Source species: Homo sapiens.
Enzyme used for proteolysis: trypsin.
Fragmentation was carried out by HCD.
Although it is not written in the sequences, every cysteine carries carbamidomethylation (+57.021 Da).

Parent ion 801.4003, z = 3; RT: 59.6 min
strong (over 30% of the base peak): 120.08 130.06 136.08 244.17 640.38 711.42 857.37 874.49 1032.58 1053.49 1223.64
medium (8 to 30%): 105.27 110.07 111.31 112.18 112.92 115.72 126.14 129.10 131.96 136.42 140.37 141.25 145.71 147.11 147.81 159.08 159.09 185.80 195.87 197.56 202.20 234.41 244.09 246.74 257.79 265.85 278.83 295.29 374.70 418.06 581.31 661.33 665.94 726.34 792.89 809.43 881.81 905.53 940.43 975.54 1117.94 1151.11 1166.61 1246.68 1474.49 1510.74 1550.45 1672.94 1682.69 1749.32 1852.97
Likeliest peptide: [Acetyl]-LNDGHFMPVLGFGTYAPAEVPK 60%; something unlisted 40%
Peak identities: 110.07 imm H, 120.08 imm F, 129.10 y1-H2O, 136.08 imm Y, 147.11 y1, 244.17 y2, 640.38 y6, 857.37 b7, 1053.49 b9, 1510.74 b14-H2O